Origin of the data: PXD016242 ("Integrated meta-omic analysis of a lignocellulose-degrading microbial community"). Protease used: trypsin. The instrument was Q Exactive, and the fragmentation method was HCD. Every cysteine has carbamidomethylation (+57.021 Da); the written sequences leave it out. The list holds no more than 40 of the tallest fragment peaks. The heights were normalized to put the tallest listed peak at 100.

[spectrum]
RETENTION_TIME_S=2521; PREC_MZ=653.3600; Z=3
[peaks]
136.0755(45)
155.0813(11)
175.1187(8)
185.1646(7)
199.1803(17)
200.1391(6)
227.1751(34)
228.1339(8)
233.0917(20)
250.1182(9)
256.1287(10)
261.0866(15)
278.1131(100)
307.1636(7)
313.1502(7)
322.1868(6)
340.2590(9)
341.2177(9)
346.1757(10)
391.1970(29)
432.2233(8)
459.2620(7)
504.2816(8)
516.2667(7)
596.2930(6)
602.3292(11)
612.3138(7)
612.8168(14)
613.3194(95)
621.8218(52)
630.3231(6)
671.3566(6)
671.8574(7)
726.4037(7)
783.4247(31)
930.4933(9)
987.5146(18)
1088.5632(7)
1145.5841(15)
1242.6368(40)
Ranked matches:
1) YNILLVPGTGFGLPGHFR - high, 99%
Elemental formula: C94H140N24O22 | Theoretical neutral mass: 1957.0574 Da | Matched intensity: 90% | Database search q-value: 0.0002 | From protein: Aminotransferase (Cthe_0580, A3DCY7) | Position in protein: 352-369 | Residues the ladder does not order: Y1-N2, G15-H16
Interpreted peaks: 136.0755: imm. Y, 155.0813: internal PG, 175.1187: y1, 199.1803: internal IL-CO, 200.1391: internal NI-CO, 227.1751: internal IL, 228.1339: internal NI, 250.1182: a2, 256.1287: internal PGT, 261.0866: b2-NH3, 278.1131: b2, 307.1636: y5 2+, 313.1502: internal PGTG, 322.1868: y2, 340.2590: internal ILL, 341.2177: internal NIL, 391.1970: b3, 504.2816: b4, 516.2667: y4, 596.2930: y5-NH3, 612.8168: y12-H2O 2+, 613.3194: y5, 621.8218: y12 2+, 671.3566: y13 2+, 671.8574: y13 2+ M+1, 726.4037: y6, 783.4247: y7, 930.4933: y8, 987.5146: y9, 1088.5632: y10, 1145.5841: y11, 1242.6368: y12